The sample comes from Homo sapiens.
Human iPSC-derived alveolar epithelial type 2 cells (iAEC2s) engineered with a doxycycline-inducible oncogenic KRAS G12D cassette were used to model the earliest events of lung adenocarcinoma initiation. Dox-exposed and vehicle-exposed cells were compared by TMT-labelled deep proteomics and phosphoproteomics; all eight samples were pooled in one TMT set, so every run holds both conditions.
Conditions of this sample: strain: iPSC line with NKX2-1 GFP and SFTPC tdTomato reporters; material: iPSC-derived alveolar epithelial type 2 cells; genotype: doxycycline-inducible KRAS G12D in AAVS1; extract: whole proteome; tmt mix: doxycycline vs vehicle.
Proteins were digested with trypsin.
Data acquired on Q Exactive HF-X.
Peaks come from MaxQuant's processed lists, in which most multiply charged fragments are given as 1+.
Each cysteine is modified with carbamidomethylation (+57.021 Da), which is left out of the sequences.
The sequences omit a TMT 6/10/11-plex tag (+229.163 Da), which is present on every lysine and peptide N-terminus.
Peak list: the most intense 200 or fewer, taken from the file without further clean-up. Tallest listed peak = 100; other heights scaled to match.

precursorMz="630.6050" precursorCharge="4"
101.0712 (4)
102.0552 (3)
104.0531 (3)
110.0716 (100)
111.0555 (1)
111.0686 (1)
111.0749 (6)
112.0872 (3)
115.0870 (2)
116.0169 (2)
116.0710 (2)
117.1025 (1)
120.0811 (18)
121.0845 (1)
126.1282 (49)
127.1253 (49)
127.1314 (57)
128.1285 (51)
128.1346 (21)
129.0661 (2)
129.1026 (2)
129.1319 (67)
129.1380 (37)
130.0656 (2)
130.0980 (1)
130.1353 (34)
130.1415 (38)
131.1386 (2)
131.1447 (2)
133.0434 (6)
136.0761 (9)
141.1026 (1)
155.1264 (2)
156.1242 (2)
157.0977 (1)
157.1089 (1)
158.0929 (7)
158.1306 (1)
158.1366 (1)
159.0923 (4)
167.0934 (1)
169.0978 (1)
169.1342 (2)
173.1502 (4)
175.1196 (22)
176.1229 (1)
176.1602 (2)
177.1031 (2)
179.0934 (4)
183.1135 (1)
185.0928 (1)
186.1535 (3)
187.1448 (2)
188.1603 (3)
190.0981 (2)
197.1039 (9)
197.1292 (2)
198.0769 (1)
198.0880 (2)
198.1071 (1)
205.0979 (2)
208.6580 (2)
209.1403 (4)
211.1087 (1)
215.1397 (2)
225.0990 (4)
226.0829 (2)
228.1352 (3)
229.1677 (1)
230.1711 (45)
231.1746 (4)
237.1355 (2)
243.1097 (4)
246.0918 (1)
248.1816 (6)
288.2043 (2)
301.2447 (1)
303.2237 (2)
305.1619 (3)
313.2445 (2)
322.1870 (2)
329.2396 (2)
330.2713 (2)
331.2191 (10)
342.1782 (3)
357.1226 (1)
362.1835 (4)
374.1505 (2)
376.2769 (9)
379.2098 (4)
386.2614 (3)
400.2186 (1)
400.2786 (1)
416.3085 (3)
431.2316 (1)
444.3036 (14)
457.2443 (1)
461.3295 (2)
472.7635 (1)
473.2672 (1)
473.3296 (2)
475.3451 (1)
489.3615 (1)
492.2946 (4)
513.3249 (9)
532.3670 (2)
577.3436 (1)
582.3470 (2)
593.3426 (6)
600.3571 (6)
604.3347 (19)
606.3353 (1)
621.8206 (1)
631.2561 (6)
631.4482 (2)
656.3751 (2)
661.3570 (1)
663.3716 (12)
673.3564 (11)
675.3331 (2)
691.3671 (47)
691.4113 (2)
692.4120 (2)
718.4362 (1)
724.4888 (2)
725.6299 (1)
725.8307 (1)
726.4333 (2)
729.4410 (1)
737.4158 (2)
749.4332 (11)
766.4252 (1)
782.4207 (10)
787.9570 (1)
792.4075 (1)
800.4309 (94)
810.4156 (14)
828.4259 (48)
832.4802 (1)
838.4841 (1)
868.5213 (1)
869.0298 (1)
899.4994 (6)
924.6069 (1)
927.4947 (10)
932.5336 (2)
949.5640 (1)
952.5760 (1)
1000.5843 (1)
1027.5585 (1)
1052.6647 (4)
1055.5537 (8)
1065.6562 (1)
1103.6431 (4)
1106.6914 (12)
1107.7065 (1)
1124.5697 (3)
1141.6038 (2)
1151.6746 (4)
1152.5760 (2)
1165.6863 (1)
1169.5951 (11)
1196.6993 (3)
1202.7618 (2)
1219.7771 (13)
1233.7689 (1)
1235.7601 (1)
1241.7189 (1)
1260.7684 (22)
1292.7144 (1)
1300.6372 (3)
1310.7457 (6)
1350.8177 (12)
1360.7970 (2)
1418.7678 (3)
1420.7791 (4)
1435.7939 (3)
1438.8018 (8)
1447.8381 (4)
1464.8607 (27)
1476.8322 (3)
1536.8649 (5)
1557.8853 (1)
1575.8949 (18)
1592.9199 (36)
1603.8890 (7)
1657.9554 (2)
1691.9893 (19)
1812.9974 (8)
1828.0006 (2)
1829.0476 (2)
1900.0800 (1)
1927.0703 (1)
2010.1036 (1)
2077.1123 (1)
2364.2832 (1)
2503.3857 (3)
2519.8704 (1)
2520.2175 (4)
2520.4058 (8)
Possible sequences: {"TICSHVQNMIKGVTLGFR": "99%"}
Chemical formula: C105[13C]8H189N29[15N]2O29S2
Precursor mass error: -0.4 ppm
Bonds covered: 17 of 17
Taxon: Homo sapiens
Observed mass: 2518.391 Da
Order not shown by the fragments: none
Fragment matches:
  101.0712 imm. Q
  104.0531 imm. M
  110.0716 imm. H
  111.0749 imm. H isotope
  112.0872 imm. R-17
  120.0811 imm. F
  121.0845 imm. F isotope
  126.1282 reporter ion
  127.1253 reporter ion
  127.1314 reporter ion
  128.1285 reporter ion
  128.1346 reporter ion
  129.1026 int(GV-28)
  129.1319 reporter ion
  129.1380 reporter ion
  130.1353 reporter ion
  130.1415 reporter ion
  131.1386 reporter ion
  131.1447 reporter ion
  133.0434 imm. C(cam)
  157.0977 int(GV)
  157.1089 y1-18
  158.0929 y1-17
  175.1196 y1
  176.1229 y1 isotope
  177.1031 int(GF-28)
  187.1448 int(TL-28)
  197.1039 int(SH-28)
  197.1292 int(TL-18)
  205.0979 int(GF)
  209.1403 int(HV-28)
  215.1397 int(TL)
  225.0990 int(SH)
  228.1352 int(VQ)
  230.1711 whole tag
  231.1746 whole tag isotope
  237.1355 int(HV)
  243.1097 int(QN)
  246.0918 int(NM)
  303.2237 a1
  305.1619 y2-17
  322.1870 y2
  331.2191 b1
  342.1782 int(VQN)
  362.1835 y3-17
  374.1505 int(QNM)
  379.2098 y3
  416.3085 a2
  444.3036 b2
  492.2946 y4
  593.3426 y5
  604.3347 b3
  663.3716 a4
  673.3564 b4-18
  691.3671 b4
  749.4332 y7
  787.9570 y12-18(2+)
  800.4309 a5
  810.4156 b5-18
  828.4259 b5
  899.4994 a6
  927.4947 b6
  1027.5585 a7
  1055.5537 b7
  1106.6914 y8
  1141.6038 a8
  1152.5760 b8-17
  1169.5951 b8
  1219.7771 y9
  1300.6372 b9
  1350.8177 y10
  1447.8381 y11-17
  1464.8607 y11
  1575.8949 y12-17
  1592.9199 y12
  1691.9893 y13
  1828.0006 b12
  1829.0476 y14
  1927.0703 b13
  2010.1036 b14-18